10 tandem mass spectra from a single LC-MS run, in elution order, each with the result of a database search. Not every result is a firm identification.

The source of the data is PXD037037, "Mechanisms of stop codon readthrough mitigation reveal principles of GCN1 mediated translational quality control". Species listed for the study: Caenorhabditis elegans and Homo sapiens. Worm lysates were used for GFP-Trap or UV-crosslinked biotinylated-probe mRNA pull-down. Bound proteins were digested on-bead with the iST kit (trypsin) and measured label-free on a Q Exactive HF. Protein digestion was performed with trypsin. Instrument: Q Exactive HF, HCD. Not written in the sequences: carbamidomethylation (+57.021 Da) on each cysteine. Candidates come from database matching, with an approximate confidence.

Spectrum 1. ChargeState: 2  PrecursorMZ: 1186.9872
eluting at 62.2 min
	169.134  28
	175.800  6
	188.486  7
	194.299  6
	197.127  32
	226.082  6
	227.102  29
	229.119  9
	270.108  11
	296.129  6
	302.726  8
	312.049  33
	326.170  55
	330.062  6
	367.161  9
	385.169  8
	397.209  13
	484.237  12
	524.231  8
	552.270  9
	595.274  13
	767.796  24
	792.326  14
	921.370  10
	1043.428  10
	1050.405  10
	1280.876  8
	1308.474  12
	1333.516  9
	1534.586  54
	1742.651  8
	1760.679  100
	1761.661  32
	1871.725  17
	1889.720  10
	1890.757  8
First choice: ASEPVEPEPEEEEEEEEEEK, probability 0.90
Bond coverage: 8 of 19
From protein: Calponin-like protein clik-2 (clik-2, Q09936)
Residues the ladder does not order: A1-E3, P7-E8, P9-E12, E15-K20
Fragment ions: 169.134 PV-CO internal, 197.127 PV internal, 227.102 EP internal, 229.119 VE internal, 270.108 b3-H2O+, 326.170 EPV internal, 367.161 b4-H2O+, 385.169 b4+, 484.237 b5+, 595.274 b6-H2O+, 767.796 y12++, 792.326 y6+, 921.370 y7+, 1043.428 y17++, 1050.405 y8+, 1534.586 y12+, 1760.679 y14+, 1871.725 y15-H2O+, 1889.720 y15+

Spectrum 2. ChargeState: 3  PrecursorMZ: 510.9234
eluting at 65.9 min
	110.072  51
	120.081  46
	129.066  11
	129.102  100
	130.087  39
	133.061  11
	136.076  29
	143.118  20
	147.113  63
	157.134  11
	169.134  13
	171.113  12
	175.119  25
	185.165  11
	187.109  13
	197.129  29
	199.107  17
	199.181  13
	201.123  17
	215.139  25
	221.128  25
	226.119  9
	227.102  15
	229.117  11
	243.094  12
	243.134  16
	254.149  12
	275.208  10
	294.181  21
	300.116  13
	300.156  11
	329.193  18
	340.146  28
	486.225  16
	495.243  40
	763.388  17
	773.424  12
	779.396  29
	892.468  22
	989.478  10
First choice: EGLELPETEEEKK, probability 0.85
Bond coverage: 5 of 12
From protein: Heat shock protein 90 (hsp-90, Q18688)
Residues the ladder does not order: E1-L3, E4-L5, P6-E7, T8-E11
Fragment ions: 129.102 y1-H2O+, 130.087 y1-NH3+, 147.113 y1+, 275.208 y2+, 300.156 b3+, 495.243 y8++, 763.388 y6+, 989.478 y8+

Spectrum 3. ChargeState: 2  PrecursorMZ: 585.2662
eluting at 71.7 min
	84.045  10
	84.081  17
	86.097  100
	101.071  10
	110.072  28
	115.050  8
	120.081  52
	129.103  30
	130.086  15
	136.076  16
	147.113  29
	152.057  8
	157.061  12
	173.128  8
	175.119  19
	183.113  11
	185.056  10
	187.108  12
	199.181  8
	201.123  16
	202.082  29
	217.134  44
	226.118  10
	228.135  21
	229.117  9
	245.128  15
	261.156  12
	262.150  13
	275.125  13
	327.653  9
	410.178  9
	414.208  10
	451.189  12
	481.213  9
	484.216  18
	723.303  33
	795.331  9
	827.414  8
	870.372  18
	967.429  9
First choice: LNFGVDM(ox)DSR, probability 0.90
Bond coverage: 4 of 9
From protein: ABC transporter domain-containing protein (abcf-1, Q19554)
Residues the ladder does not order: L1-N2, G4-D8
Fragment ions: 86.097 Imm-L/I, 120.081 Imm-F, 175.119 y1+, 228.135 b2+, 245.128 y2-NH3+, 262.150 y2+, 414.208 b4-H2O+, 795.331 y7+

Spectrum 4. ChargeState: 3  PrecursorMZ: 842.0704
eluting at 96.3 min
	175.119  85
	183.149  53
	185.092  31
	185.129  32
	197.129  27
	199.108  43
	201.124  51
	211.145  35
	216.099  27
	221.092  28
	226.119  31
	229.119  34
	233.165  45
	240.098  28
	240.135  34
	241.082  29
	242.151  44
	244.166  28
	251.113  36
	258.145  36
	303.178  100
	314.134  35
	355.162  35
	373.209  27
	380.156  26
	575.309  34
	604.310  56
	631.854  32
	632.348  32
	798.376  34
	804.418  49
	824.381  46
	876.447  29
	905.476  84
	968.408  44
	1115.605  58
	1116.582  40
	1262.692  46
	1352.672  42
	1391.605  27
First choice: TNGDIHNDTPAADSPITSLSVDQR, probability 0.90
Bond coverage: 8 of 23
From protein: WD_REPEATS_REGION domain-containing protein (CELE_Y45F10D.7, O62477)
Residues the ladder does not order: T1-N2, G3-T9, P10-S14, P15-I16, S18-L19, S20-D22
Fragment ions: 175.119 y1+, 216.099 b2+, 240.135 PAA internal, 303.178 y2+, 314.134 DTP internal, 355.162 PAAD internal, 604.310 y5+, 804.418 y7+, 905.476 y8+, 968.408 b9+, 1115.605 y10+

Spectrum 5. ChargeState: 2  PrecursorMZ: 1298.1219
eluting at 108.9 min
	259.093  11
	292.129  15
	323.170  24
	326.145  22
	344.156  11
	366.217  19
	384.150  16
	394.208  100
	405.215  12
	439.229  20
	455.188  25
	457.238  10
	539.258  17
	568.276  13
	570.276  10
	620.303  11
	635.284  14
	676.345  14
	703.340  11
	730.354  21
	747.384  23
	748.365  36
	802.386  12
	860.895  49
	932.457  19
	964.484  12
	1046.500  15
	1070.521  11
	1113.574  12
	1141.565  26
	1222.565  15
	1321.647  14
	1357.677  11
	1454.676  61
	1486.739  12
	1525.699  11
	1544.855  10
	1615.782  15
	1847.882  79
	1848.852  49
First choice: LYQSAGGAPPGAAPGGAAGGAGGPTIEEVD, probability 0.60
Fragment ions: 323.170 GAPP internal, 344.156 QSAG internal, 394.208 PPGAA internal, 405.215 b3+, 570.276 PTIEE internal, 620.303 b6+, 730.354 b8-H2O+, 748.365 b8+, 802.386 y7+, 1070.521 b12+, 1113.574 a13+, 1141.565 b13+, 1454.676 y17+, 1525.699 y18+, 1847.882 y22+

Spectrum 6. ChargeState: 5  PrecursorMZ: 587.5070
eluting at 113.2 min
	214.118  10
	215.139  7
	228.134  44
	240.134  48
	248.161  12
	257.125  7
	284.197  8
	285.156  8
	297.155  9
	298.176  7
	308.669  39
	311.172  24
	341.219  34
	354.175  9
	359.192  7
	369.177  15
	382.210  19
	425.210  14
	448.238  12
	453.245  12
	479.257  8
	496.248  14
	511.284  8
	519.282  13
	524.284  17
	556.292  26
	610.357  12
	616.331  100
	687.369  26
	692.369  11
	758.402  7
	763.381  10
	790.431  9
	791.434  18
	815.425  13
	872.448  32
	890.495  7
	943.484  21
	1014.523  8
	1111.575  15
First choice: NLITSVSSGAGSGPAPAAAAAAPAAGGAAPAAETK, probability 0.90
Bond coverage: 13 of 34
From protein: Large ribosomal subunit protein P1 (rplp-1, P91913)
Residues the ladder does not order: N1-L2, T4-A22, A32-E33, T34-K35
Fragment ions: 214.118 AAA internal, 215.139 IT internal, 228.134 b2+, 240.134 APA internal, 248.161 y2+, 257.125 AAGG internal, 285.156 AAAA internal, 297.155 PAAG internal, 308.669 y6++, 311.172 APAA internal, 341.219 b3+, 354.175 PAAGG internal, 359.192 y3-H2O+, 369.177 PAAE internal, 382.210 PAAAA internal, 448.238 y4+, 453.245 PAAAAA internal, 511.284 b5-H2O+, 519.282 y5+, 556.292 y13++, 610.357 b6-H2O+, 616.331 y6+, 687.369 y7+, 758.402 y8+, 815.425 y9+, 872.448 y10+, 943.484 y11+, 1014.523 y12+, 1111.575 y13+

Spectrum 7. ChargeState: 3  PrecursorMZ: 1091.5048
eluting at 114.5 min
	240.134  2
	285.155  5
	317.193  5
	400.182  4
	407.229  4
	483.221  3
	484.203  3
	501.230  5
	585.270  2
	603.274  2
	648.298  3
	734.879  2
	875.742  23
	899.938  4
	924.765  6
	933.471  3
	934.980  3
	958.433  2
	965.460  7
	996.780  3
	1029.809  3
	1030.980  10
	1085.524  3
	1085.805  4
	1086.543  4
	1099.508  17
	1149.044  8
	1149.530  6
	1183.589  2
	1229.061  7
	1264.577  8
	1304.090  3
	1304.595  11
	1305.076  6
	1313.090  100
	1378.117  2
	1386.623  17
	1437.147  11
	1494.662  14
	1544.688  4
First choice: ANVDTFPACVHMMSNEREHLSSEALEAAR, probability 0.99
Bond coverage: 15 of 28
From protein: Large ribosomal subunit protein uL16 (rpl-10L, Q09533)
Residues the ladder does not order: A1-N2, S14-E16, R17-L20, S21-E26, A27-R29
Fragment ions: 285.155 b3+, 317.193 y3+, 400.182 b4+, 483.221 b5-H2O+, 484.203 b5-NH3+, 501.230 b5+, 648.298 b6+, 734.879 y13++, 899.938 y16++, 933.471 y9+, 965.460 y17++, 996.780 y26+++, 1029.809 y27+++, 1030.980 y18++, 1099.508 y19++, 1149.044 y20++, 1229.061 y21++, 1264.577 y22++, 1304.090 y23-H2O++, 1304.595 y23-NH3++, 1313.090 y23++, 1378.117 y24-NH3++, 1386.623 y24++, 1437.147 y25++, 1494.662 y26++

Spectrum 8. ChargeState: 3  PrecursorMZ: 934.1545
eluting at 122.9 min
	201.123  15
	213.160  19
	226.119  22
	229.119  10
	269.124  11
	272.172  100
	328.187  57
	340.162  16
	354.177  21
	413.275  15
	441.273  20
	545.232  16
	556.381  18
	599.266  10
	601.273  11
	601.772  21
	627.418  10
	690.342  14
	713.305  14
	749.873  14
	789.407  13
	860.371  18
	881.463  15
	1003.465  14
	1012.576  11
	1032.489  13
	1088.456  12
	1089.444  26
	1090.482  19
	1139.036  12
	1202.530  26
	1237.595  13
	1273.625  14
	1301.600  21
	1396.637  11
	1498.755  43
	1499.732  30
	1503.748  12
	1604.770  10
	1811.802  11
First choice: IVDILQSQGEITAM(ox)TGDGVNDAPALKK, probability 0.90
Bond coverage: 7 of 26
From protein: Calcium-transporting ATPase (sca-1, G5EEK8)
Residues the ladder does not order: I1-V2, L5-T12, A13-D17, G18-D21, P23-K27
Fragment ions: 213.160 b2+, 328.187 b3+, 413.275 a4+, 441.273 b4+, 556.381 y5+, 627.418 y6+, 1012.576 y10+, 1498.755 b14-NH3+, 1503.748 y15+

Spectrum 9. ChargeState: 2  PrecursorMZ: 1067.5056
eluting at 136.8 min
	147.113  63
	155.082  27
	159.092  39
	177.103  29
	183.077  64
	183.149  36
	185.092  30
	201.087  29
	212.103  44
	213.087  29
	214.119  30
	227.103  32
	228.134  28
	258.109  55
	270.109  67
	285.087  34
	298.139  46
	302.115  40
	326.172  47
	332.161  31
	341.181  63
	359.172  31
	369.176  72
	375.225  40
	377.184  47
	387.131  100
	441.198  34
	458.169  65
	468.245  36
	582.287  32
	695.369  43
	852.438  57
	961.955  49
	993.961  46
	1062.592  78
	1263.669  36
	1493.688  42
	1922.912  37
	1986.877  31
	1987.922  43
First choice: WDEPLDDGGSPITNYVVEK, probability 0.90
Bond coverage: 7 of 18
From protein: Twitchin (unc-22, Q23551)
Residues the ladder does not order: W1-D2, E3-L5, G8-S10, P11-I12, T13-V16, V17-E18
Fragment ions: 147.113 y1+, 159.092 Imm-W, 302.115 b2+, 326.172 PLD internal, 375.225 y3+, 377.184 NYV internal, 441.198 PLDD internal, 852.438 y7+, 1062.592 y9+, 1263.669 y12+, 1493.688 y14+, 1987.922 b18+

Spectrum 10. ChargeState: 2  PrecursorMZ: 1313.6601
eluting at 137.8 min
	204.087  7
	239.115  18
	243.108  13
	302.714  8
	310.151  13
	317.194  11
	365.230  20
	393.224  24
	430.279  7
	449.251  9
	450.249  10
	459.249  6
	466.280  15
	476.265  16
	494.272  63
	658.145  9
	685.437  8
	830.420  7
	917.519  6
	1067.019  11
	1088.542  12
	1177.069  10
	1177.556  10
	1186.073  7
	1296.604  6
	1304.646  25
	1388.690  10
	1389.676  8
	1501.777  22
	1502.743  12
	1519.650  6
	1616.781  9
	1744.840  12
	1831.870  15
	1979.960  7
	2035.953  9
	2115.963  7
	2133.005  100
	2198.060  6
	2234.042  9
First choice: LAAHTPGFSGADISNVCNEAALIAAR, probability 0.99
Bond coverage: 13 of 25
From protein: AFG3-like protein spg-7 (spg-7, Q9N3T5)
Residues the ladder does not order: L1-A3, G7-F8, G10-A11, S14-V16, C17-E19, A20-L22, A24-R26
Fragment ions: 239.115 HT internal, 310.151 AHT internal, 317.194 y3+, 365.230 a4+, 393.224 b4+, 430.279 y4+, 476.265 b5-H2O+, 494.272 b5+, 685.437 y7+, 1067.019 y21++, 1088.542 y10+, 1177.069 y23-H2O++, 1177.556 y23-NH3++, 1186.073 y23++, 1304.646 precursor-H2O++, 1388.690 y13+, 1501.777 y14+, 1616.781 y15+, 1744.840 y17+, 1831.870 y18+, 2035.953 y20+, 2133.005 y21+